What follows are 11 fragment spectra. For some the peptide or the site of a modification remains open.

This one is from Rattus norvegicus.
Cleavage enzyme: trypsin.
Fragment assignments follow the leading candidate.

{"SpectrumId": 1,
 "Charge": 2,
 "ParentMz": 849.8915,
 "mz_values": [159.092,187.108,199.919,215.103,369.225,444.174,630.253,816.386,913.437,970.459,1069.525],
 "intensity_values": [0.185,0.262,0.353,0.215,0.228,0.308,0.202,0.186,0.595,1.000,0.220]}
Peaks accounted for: y8 816.386, y9 +P 913.437, y10 +G 970.459, y11 +V 1069.525, b2 +DV 215.103, b4 +ND 444.174, b5 +W 630.253, a2 187.108, Imm-W 159.092
Possible peptides:
1) DVNDWVGPPNNN[+0.9840]GATK [60%]
2) DVNDWVGPPN[+0.9840]NNGATK [15%]
3) DVNDWVGPPNN[+0.9840]NGATK [15%]

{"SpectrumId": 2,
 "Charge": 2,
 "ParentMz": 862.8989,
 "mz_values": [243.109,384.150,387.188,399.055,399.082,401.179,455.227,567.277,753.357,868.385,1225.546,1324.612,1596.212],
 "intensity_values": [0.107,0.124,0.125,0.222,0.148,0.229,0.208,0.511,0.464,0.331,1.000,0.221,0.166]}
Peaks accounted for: y4 567.277, y5 +W 753.357, y6 +D 868.385, y10 1225.546, y11 +V 1324.612, b4 401.179, y3-NH3 387.188, b4-NH3 384.150, int QN 243.109
Possible peptides:
1) ASQNVGSNVDWYQQ[+0.9840]K [65%]
2) ASQNVGSNVDWYQ[+0.9840]QK [20%]

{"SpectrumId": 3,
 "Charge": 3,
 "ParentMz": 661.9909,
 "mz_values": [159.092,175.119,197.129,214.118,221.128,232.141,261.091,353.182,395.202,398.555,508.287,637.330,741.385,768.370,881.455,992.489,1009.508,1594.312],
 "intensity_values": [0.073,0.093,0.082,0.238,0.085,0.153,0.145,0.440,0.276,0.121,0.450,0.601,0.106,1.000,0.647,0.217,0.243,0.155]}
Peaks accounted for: y1 +R 175.119, y2 +G 232.141, y3 +Y 395.202, y4 +L 508.287, y5 +E 637.330, y6 +M 768.370, y7 +L 881.455, y8 +Q 1009.508, b2 +VN 214.118, y8-NH3 992.489, int ME 261.091
Possible peptides:
1) VNVNNGETFQLMELYGR [99%]
Bonds covered: 9 of 16 | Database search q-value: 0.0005

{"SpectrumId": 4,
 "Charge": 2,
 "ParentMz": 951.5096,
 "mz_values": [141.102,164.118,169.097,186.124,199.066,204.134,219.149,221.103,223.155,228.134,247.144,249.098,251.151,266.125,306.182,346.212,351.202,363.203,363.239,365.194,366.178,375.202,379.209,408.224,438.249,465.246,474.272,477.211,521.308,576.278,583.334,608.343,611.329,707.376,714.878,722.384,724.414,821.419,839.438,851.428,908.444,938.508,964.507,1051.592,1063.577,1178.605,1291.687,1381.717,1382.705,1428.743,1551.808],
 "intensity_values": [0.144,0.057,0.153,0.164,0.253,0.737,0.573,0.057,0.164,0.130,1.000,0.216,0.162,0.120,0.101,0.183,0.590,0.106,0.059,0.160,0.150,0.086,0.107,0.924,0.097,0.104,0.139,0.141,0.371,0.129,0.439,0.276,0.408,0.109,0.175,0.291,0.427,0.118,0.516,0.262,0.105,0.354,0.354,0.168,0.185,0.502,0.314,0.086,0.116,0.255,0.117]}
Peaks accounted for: -
Possible peptides: unassigned

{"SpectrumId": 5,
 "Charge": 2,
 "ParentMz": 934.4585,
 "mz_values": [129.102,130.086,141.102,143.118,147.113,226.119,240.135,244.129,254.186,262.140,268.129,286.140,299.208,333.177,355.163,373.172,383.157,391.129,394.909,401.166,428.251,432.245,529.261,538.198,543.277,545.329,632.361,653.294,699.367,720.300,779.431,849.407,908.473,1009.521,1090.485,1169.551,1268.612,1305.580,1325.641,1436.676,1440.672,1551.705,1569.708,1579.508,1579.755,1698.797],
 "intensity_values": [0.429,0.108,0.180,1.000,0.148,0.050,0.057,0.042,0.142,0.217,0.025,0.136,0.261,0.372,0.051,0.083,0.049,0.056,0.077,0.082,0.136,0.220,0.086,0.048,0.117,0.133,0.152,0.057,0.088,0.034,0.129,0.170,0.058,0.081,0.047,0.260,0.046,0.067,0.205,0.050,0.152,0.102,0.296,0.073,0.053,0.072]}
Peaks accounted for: y1 +K 147.113, y2 +D 262.140, y3 +A 333.177, y4 +V 432.245, y5 +L 545.329, y6 +S 632.361, y7 +F 779.431, y8 +E 908.473, y9 +T 1009.521, y10 +C[+57.0215] 1169.551, y11 +V 1268.612, y12 +G 1325.641, b4 543.277, b6 +GV 699.367, b12 1436.676, y1-H2O 129.102, y1-NH3 130.086, y2-H2O 244.129, y14-NH3 1551.705, b11-H2O 1305.580, b11-H2O 2+ 653.294, int VAD 286.140, int C[+57.0215]TE 391.129, int C[+57.0215]TEF 538.198
Possible peptides:
1) IK[+58.0055]ENGVC[+57.0215]TEFSLVADK [65%]
2) [+58.0055]-IKENGVC[+57.0215]TEFSLVADK [10%]

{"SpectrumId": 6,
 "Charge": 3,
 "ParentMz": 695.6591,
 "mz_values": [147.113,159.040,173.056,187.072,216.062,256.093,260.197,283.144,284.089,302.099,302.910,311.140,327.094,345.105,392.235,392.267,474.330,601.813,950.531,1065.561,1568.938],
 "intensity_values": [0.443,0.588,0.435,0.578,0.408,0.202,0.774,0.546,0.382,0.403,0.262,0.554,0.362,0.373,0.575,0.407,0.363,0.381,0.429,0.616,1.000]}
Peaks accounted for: y1 +K 147.113, y2 +L 260.197, y4 +TI 474.330, y9 950.531, y10 +D 1065.561, y11 2+ +H 601.813, b1 +[+43.0058]-D 159.040, b2 +G 216.062, b3 +E 345.105, b3-H2O 327.094, int DG 173.056, int GE 187.072, int YF-CO 283.144, int YF 311.140
Possible peptides:
1) [+43.0058]-DGEYFVEHDGGNTFTILK [80%]

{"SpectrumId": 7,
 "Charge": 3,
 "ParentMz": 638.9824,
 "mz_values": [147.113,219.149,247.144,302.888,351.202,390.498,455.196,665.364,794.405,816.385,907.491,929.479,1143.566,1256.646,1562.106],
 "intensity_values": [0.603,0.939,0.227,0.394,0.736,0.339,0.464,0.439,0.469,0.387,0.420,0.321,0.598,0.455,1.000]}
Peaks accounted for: y1 +K 147.113, y3 +GF 351.202, y6 +NSL 665.364, y7 +E 794.405, y8 +L 907.491, y10 +D[+21.9819]V 1143.566, y11 +I 1256.646, b2 +VF 247.144, b7 2+ 455.196, a2 219.149
Possible peptides:
1) VFM[+15.9949]QHIDVLENSLGFK with a sodium ion in place of a proton (+21.982 Da) (unlocalised) [90%]

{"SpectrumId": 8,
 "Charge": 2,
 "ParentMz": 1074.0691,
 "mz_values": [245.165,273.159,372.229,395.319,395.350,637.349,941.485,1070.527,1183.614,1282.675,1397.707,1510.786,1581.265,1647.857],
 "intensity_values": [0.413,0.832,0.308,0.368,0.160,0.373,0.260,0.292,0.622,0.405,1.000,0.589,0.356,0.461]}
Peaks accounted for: y8 941.485, y9 +E 1070.527, y10 +L 1183.614, y11 +V 1282.675, y12 +D 1397.707, y13 +I 1510.786, y14 +H 1647.857, b2 +[+26.0157]-VF 273.159, b3 +V 372.229, b5 +QH 637.349, a2 245.165
Possible peptides:
1) [+26.0157]-VFVQHIDVLENSLGFTFR [90%]
Bonds covered: 9 of 17 | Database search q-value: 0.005

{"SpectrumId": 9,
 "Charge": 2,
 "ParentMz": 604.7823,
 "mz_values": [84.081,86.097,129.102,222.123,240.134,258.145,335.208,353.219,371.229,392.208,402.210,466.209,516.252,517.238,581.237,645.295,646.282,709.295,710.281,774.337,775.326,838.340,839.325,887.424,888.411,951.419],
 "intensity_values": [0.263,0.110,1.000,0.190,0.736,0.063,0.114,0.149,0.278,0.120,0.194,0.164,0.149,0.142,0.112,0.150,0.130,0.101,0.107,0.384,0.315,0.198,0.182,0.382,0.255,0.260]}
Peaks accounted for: y4 466.209, y5 +N[+0.9840] 581.237, y6 +Q 709.295, y7 +E 838.340, y8 +I 951.419, b2 +EK 258.145, b3 +I 371.229, b8 887.424, y4-CH4SO 402.210, y5-CH4SO 517.238, y6-CH4SO 645.295, y7-CH4SO 774.337, b2-H2O 240.134, b3-H2O 353.219, Imm-K-NH3 84.081, Imm-L/I 86.097
Possible peptides:
1) EKIEQN[+0.9840]GSM[+15.9949]R [85%]
2) EKIEENGSM[+15.9949]R [15%]
Bonds covered: 6 of 9 | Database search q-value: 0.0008

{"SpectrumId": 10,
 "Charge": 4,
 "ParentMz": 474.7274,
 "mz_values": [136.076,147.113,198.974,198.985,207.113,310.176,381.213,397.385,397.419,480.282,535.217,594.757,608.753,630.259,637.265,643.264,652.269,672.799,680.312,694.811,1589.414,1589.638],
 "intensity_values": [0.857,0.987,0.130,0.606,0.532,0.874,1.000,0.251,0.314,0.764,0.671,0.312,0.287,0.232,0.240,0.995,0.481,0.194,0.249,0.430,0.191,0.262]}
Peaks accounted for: y1 +K 147.113, y2 +Y 310.176, y3 +A 381.213, y4 +V 480.282, b9 2+ 535.217, b10 2+ +F 608.753, b11 2+ +S 652.269, b11-H2O 2+ 643.264, Imm-Y 136.076
Possible peptides:
1) IKENGVC[+57.0215]TEFSLVAYK plus a calcium ion in place of two protons (+37.947 Da), site not determined [40%]

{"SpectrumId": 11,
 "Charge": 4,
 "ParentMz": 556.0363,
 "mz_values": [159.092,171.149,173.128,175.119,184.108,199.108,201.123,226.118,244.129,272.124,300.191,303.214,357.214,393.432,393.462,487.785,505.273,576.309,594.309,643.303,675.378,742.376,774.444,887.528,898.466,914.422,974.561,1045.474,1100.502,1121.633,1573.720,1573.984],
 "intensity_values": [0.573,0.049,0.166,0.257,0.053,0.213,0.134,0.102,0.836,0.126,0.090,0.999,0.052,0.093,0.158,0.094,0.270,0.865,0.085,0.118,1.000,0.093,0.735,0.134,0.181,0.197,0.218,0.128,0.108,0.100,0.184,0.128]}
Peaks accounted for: y1 +R 175.119, y2 +K 303.214, y4 +SD 505.273, y5 +A 576.309, y6 +V 675.378, y7 +V 774.444, y8 +I 887.528, y9 +S 974.561, y9 2+ 487.785, y10 +F 1121.633, b2 +[+57.0215]-DV 272.124, b6 742.376, b8 +GD 914.422, b9 +W 1100.502, a2 244.129, int SI-CO 173.128, int SI 201.123, int SIV 300.191, int DKL 357.214, Imm-W 159.092
Possible peptides:
1) [+57.0215]-DVDKLNGDWFSIVVASDKR [40%]
2) D[+57.0215]VDKLNGDWFSIVVASDKR [30%]